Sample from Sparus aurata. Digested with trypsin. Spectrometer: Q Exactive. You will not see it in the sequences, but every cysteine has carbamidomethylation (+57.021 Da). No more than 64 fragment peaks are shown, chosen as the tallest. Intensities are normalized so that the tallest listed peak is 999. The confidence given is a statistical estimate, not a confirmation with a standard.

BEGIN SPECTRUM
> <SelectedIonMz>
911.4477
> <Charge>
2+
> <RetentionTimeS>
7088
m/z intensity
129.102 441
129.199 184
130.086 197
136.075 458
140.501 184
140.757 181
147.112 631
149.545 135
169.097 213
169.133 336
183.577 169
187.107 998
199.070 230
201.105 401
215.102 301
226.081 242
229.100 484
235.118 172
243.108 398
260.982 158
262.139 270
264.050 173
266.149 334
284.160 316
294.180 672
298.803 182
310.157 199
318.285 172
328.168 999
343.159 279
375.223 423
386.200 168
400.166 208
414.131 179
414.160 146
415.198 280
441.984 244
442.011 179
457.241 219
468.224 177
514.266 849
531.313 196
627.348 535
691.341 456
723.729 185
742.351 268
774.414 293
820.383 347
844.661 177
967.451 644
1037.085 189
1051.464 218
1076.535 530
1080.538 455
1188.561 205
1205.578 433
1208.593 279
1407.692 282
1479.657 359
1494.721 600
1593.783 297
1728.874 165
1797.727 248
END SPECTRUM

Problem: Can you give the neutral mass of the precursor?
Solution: Multiplying (m/z − 1.00728) by 2 gives a neutral mass of 1820.881 Da.

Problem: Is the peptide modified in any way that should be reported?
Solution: Modifications to report: none.

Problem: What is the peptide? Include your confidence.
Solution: MPVSAQQLFECGVLDK (high, 99%)

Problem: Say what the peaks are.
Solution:
* 129.102 = y1-H2O
* 130.086 = y1-NH3
* 147.112 = y1
* 201.105 = a2
* 229.100 = b2
* 262.139 = y2
* 266.149 = internal-PVS-H2O
* 284.160 = internal-PVS
* 310.157 = b3-H2O
* 328.168 = b3
* 375.223 = y3
* 386.200 = internal-VSAQ
* 415.198 = b4
* 468.224 = b5-H2O
* 531.313 = y5
* 691.341 = y6
* 742.351 = b7
* 820.383 = y7
* 967.451 = y8
* 1080.538 = y9
* 1208.593 = y10
* 1407.692 = y12
* 1494.721 = y13
* 1593.783 = y14

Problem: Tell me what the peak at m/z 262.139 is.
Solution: It is y2 at m/z 262.139: the last 2 residues (DK), charge 1+.

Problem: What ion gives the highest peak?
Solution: The identity of the m/z 328.168 peak is b3: the first 3 residues (MPV), charge 1+.

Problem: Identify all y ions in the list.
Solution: y1, y2, y3, y5, y6, y7, y8, y9, y10, y12, y13 and y14.